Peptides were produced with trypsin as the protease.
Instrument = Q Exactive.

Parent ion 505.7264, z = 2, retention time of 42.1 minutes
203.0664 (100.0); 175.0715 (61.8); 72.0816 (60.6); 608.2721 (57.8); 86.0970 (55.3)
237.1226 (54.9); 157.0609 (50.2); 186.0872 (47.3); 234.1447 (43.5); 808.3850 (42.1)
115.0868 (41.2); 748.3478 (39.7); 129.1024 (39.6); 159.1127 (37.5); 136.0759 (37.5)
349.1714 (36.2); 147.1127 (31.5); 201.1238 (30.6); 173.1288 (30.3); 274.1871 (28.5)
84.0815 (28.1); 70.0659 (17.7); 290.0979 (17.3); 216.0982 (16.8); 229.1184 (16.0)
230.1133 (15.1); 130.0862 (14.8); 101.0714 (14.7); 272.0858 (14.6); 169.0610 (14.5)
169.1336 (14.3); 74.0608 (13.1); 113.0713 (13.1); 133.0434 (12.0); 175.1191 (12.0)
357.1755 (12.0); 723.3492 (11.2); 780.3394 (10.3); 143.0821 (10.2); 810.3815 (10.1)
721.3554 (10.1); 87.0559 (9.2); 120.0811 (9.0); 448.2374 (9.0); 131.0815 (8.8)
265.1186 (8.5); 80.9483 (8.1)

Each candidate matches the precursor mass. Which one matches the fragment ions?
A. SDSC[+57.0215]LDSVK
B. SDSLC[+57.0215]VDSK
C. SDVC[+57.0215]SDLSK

Best fit: B

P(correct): 99%
Peak annotations: y1 147.1127, y2 234.1447, y3 349.1714, y4 448.2374, y5 608.2721, y6 721.3554, y7 808.3850, b2 203.0664, b3 290.0979, y1-18 129.1024, y1-17 130.0862, b3-18 272.0858, a2 175.0715, internal SL-28 173.1288, internal SL 201.1238, imm. V 72.0816, imm. K-17 84.0815, imm. L/I 86.0970, imm. C(cam) 133.0434